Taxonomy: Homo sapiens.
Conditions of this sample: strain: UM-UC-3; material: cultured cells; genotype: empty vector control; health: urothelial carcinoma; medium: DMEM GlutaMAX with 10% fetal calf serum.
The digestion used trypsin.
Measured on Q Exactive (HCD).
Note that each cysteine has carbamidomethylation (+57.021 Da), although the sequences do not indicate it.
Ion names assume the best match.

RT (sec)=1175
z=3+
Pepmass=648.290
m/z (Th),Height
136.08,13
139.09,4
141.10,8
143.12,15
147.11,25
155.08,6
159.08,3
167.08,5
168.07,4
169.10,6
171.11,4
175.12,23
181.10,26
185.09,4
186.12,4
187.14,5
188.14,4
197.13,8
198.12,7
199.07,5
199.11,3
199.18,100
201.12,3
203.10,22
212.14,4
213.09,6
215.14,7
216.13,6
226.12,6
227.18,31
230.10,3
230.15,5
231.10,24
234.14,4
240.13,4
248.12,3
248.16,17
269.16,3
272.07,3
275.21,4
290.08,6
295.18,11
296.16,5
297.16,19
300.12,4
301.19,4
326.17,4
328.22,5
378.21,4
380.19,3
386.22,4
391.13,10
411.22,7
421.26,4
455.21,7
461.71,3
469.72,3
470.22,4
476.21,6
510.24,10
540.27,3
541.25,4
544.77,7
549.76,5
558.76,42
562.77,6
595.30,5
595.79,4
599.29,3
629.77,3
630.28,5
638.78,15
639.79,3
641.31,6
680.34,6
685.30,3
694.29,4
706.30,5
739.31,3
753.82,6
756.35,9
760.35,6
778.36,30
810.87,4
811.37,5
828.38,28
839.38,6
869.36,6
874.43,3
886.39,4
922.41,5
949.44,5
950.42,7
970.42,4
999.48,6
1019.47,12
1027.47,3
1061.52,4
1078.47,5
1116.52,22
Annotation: 175.12: y1+ +R, 226.12: y3++ +EF, 685.30: y11++, 1116.52: b11+, 558.76: b11++, 470.22: b5-NH3+, 549.76: b11-H2O++, 694.29: b13-H2O++
Interpretation: SSSKPSNNAKDECSEFR
Match probability: 0.75
Could also be: nothing close